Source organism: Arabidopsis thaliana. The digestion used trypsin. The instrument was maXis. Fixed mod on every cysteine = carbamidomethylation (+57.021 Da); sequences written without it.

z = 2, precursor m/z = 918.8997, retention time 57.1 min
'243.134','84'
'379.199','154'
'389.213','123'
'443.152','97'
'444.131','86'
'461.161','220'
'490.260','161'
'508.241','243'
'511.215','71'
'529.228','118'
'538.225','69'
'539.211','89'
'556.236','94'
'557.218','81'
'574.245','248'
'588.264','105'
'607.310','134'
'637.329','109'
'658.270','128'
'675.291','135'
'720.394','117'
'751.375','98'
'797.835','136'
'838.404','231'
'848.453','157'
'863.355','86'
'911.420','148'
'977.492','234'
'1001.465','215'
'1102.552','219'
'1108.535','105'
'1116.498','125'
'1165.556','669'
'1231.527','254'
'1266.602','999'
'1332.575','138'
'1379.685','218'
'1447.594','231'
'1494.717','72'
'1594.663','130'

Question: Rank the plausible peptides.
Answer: EIFDTDDYSNFTVDR
ID confidence: high, 99%

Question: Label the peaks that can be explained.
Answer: 389.213 = y3 | 490.260 = y4 | 637.329 = y5 | 751.375 = y6 | 838.404 = y7 | 1001.465 = y8 | 1116.498 = y9 | 1231.527 = y10 | 1332.575 = y11 | 1447.594 = y12 | 1594.663 = y13 | 797.835 = y13++ | 243.134 = b2 | 658.270 = y11-NH3++ | 588.264 = b5-H2O

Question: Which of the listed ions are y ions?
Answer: y3, y4, y5, y6, y7, y8, y9, y10, y11, y12 and y13.

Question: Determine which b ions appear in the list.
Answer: b2.

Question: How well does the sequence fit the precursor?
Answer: The deviation from the calculated m/z of 918.8998 is -0.1 ppm.